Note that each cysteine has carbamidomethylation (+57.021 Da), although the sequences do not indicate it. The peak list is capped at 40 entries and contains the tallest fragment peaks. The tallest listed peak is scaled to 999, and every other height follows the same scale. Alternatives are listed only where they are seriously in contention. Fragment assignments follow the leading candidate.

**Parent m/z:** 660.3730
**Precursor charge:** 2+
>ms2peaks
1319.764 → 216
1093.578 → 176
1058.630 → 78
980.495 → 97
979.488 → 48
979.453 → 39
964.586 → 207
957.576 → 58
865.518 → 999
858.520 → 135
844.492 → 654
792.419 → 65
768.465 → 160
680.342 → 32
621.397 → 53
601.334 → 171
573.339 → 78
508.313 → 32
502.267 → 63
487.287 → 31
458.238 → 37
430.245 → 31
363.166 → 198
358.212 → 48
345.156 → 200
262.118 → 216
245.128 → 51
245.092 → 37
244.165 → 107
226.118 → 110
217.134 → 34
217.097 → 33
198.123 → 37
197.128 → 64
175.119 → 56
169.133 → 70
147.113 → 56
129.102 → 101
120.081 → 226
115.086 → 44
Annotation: 147.113 y1 +K, 244.165 y2 +P, 487.287 y5 +SGV, 844.492 y8 +PFL, 957.576 y9 +L, 1058.630 y10 +T, 262.118 b2 +FN, 363.166 b3 +T, 129.102 y1-H2O, 245.092 b2-NH3, 345.156 b3-H2O, 458.238 b4-H2O, 358.212 LPF internal, 502.267 PFLSG internal, 601.334 PFLSGV internal, 120.081 imm F
Assignment: FNTLPFLSGVPK
P(correct): 99%
Other contenders: none
Modified residues: none; Precursor mass error: +2.2 ppm; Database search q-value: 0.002; Precursor neutral mass: 1318.731 Da

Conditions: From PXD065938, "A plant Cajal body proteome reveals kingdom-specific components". Sample from Nicotiana benthamiana. Enzymatic digestion was performed using trypsin. These are deconvoluted peaks, so an ion of higher charge, the precursor included, can appear at its 1+ m/z.